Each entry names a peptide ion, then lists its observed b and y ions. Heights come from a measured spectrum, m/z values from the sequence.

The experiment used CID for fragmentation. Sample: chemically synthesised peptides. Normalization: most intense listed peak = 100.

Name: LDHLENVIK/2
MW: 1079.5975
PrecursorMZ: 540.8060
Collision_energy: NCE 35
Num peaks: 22
229.12 1 b2
237.16 1 y4++
240.13 1 b4++
260.20 3 y2
358.22 1 y6++
359.27 1 y3
361.68 1 b6++
366.18 10 b3
411.21 1 b7++
426.75 100 y7++
467.75 1 b8++
473.31 6 y4
479.26 5 b4
484.26 20 y8++
602.35 19 y5
608.30 4 b5
715.43 24 y6
722.35 2 b6
821.42 13 b7
852.49 6 y7
934.50 12 b8
967.52 1 y8

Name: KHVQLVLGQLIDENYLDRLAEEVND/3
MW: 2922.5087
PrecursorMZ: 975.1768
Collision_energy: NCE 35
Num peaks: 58
347.16 4 y3
353.22 1 b6++
365.23 1 b3
438.28 1 b8++
473.24 1 y8++
476.20 3 y4
493.29 1 b4
502.31 1 b9++
558.85 2 b10++
587.29 2 y10++
605.24 5 y5
606.37 2 b5
615.39 8 b11++
672.90 5 b12++
676.28 4 y6
705.44 4 b6
725.84 2 y12++
737.42 4 b13++
789.36 3 y7
790.37 2 y13++
794.45 5 b14++
818.52 6 b7
847.88 2 y14++
875.55 4 b8
875.98 16 b15++
904.42 4 y15++
932.52 8 b16++
945.46 7 y8
960.96 1 y16++
990.03 5 b17++
1003.60 3 b9
1053.50 4 y18++
1060.49 8 y9
1068.08 18 b18++
1110.04 4 y19++
1116.69 2 b10
1124.63 50 b19++
1159.58 2 y20++
1160.14 100 b20++
1173.57 2 y10
1216.12 3 y21++
1224.67 80 b21++
1229.77 2 b11
1280.15 5 y22++
1289.19 86 b22++
1329.68 5 y23++
1336.64 2 y11
1338.72 92 b23++
1344.80 1 b12
1395.74 1 b24++
1398.21 1 y24++
1450.68 1 y12
1473.84 2 b13
1579.72 1 y13
1694.75 1 y14
1750.95 1 b15
1807.83 1 y15
1979.06 1 b17

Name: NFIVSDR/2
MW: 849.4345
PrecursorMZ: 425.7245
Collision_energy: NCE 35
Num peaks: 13
175.12 1 y1
262.12 52 b2
290.15 2 y2
295.17 1 y5++
368.70 4 y6++
375.20 56 b3
377.18 20 y3
474.27 14 b4
476.25 85 y4
561.30 1 b5
589.33 100 y5
676.33 1 b6
736.40 1 y6

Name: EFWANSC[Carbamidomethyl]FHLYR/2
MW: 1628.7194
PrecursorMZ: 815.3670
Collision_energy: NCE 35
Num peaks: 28
277.12 3 b2
338.18 22 y2
448.22 2 y6++
451.27 27 y3
463.20 8 b3
491.73 2 y7++
534.23 9 b4
548.75 11 y8++
584.27 16 y9++
588.33 41 y4
590.24 2 b9++
648.28 5 b5
677.31 100 y10++
728.31 2 b11++
735.31 28 b6
735.39 28 y5
750.85 24 y11++
895.34 29 b7
895.42 29 y6
982.46 47 y7
1042.41 3 b8
1096.50 67 y8
1167.54 50 y9
1179.47 19 b9
1292.55 20 b10
1353.62 11 y10
1455.61 15 b11
1500.68 1 y11

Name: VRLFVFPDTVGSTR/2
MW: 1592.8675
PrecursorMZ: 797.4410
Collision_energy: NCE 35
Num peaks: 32
256.18 4 b2
276.17 1 y2
363.20 1 y3
368.19 1 y7++
369.26 2 b3
420.22 3 y4
430.26 1 b7++
490.25 1 y9++
516.33 3 b4
519.29 3 y5
538.30 1 b9++
539.78 1 y10++
613.31 1 y11++
615.40 9 b5
616.35 3 b11++
620.34 100 y6
710.39 1 b13++
735.36 5 y7
747.91 3 y13++
762.47 20 b6
832.42 26 y8
859.52 2 b7
974.55 99 b8
979.48 24 y9
1075.59 3 b9
1078.55 12 y10
1174.66 6 b10
1225.62 10 y11
1231.68 4 b11
1318.72 2 b12
1338.71 18 y12
1419.76 3 b13

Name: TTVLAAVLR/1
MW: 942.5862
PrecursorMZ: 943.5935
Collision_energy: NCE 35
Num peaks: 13
288.20 12 y2
302.17 6 b3
387.27 19 y3
415.26 19 b4
458.31 38 y4
486.29 28 b5
529.35 53 y5
557.33 100 b6
642.43 21 y6
656.40 74 b7
741.50 33 y7
769.48 17 b8
842.55 41 y8

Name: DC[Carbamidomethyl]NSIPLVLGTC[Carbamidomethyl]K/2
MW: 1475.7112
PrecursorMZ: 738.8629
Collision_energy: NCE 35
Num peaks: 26
276.06 4 b2
307.14 1 y2
339.19 1 y6++
390.11 2 b3
408.19 1 y3
444.25 1 y8++
465.21 8 y4
477.14 6 b4
544.31 5 y10++
578.30 10 y5
590.22 17 b5
601.33 1 y11++
677.37 4 y6
681.35 1 y12++
687.28 1 b6
790.45 1 y7
800.36 1 b7
887.50 100 y8
899.43 4 b8
1000.59 7 y9
1012.51 5 b9
1069.53 1 b10
1087.62 3 y10
1170.58 1 b11
1201.66 4 y11
1330.61 1 b12

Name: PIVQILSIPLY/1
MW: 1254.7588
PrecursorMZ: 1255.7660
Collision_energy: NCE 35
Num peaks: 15
392.22 1 y3
438.27 5 b4
505.30 28 y4
551.36 7 b5
592.33 1 y5
664.44 16 b6
705.42 5 y6
751.47 55 b7
818.50 4 y7
864.56 28 b8
946.56 7 y8
961.61 26 b9
1045.63 1 y9
1074.69 100 b10
1158.71 1 y10

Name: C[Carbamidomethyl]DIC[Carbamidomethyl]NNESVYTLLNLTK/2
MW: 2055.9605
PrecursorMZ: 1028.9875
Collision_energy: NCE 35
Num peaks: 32
361.24 8 y3
389.15 12 b3
475.29 27 y4
483.29 1 y8++
549.18 6 b4
576.34 1 y10++
588.37 32 y5
663.22 5 b5
701.46 24 y6
777.27 5 b6
802.50 44 y7
834.92 3 y14++
891.46 12 y15++
906.31 17 b7
948.97 6 y16++
965.57 100 y8
993.34 7 b8
1064.64 24 y9
1092.41 12 b9
1151.67 61 y10
1255.47 11 b10
1280.71 23 y11
1356.52 6 b11
1394.75 19 y12
1469.60 8 b12
1508.80 25 y13
1582.69 10 b13
1668.83 27 y14
1696.73 4 b14
1781.91 2 y15
1809.81 6 b15
1910.86 1 b16

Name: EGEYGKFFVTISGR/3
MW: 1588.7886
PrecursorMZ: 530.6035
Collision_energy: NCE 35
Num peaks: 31
175.12 4 y1
187.07 11 b2
216.63 7 y4++
232.14 23 y2
267.16 35 y5++
316.69 18 y6++
319.17 100 y3
332.65 1 b6++
390.22 2 y7++
406.18 1 b7++
432.26 65 y4
463.76 2 y8++
479.18 3 b4
479.72 10 b8++
533.30 2 y5
536.20 1 b5
556.32 27 y10++
579.78 33 b10++
632.37 17 y6
636.32 17 b11++
637.85 14 y11++
664.29 3 b6
679.83 24 b12++
702.37 6 y12++
708.35 1 b13++
779.44 1 y7
811.36 2 b7
926.51 1 y8
958.43 8 b8
1057.50 8 b9
1158.55 1 b10

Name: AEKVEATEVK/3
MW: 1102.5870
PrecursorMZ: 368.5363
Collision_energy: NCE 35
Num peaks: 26
147.11 5 y1
188.12 1 y3++
201.09 24 b2
214.63 1 b4++
238.64 8 y4++
246.18 52 y2
274.16 6 y5++
279.15 11 b5++
314.67 11 b6++
329.18 5 b3
338.68 1 y6++
375.22 6 y3
388.21 2 y7++
428.25 9 b4
429.71 13 b8++
452.26 100 y8++
476.27 22 y4
479.25 2 b9++
516.78 64 y9++
547.31 19 y5
557.29 8 b5
628.33 6 b6
676.35 2 y6
729.38 2 b7
775.42 2 y7
858.42 2 b8

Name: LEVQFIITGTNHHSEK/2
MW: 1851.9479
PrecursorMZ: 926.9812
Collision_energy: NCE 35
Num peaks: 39
276.16 2 y2
342.20 3 b3
363.19 6 y3
455.21 2 y8++
470.26 4 b4
500.25 10 y4
505.74 1 y9++
562.28 1 y10++
617.33 15 b5
618.82 5 y11++
637.31 9 y5
677.36 1 b12++
692.35 7 y12++
730.41 24 b6
745.89 2 b13++
751.35 9 y6
756.38 12 y13++
789.41 3 b14++
805.92 35 y14++
843.50 11 b7
852.40 13 y7
853.93 19 b15++
870.44 4 y15++
909.42 100 y8
944.55 4 b8
1001.57 2 b9
1010.47 62 y9
1102.61 1 b10
1123.55 66 y10
1216.66 2 b11
1236.63 33 y11
1353.72 11 b12
1383.70 21 y12
1490.78 12 b13
1511.76 2 y13
1577.81 3 b14
1610.83 1 y14
1706.85 1 b15
1739.87 1 y15

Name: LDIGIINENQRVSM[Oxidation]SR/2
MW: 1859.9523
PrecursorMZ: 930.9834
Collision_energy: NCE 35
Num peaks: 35
262.15 1 y2
342.20 1 b3
399.22 1 b4
409.19 1 y3
496.22 1 y4
497.25 1 y8++
512.31 1 b5
561.77 1 y9++
595.29 1 y5
618.79 1 y10++
625.39 1 b6
675.33 1 y11++
683.38 1 b12++
726.89 1 b13++
731.88 1 y12++
739.43 1 b7
751.39 1 y6
760.39 1 y13++
800.41 1 b14++
816.93 100 y14++
843.93 1 b15++
868.48 2 b8
879.45 1 y7
982.52 1 b9
993.49 4 y8
1110.58 1 b10
1122.53 1 y9
1236.57 1 y10
1266.68 1 b11
1349.66 1 y11
1365.75 1 b12
1452.78 1 b13
1519.76 1 y13
1599.82 1 b14
1686.85 1 b15

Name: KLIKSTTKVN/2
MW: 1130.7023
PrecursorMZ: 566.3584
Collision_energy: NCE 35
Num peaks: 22
232.13 5 y2
242.19 5 b2
325.18 1 y6++
336.23 1 b6++
355.27 10 b3
360.22 3 y3
389.23 3 y7++
445.77 5 y8++
450.80 13 b8++
461.27 3 y4
483.37 14 b4
500.33 100 b9++
502.31 16 y9++
570.40 1 b5
649.35 19 y6
671.45 2 b6
772.49 6 b7
777.45 16 y7
890.53 16 y8
900.59 16 b8
999.66 6 b9
1003.61 7 y9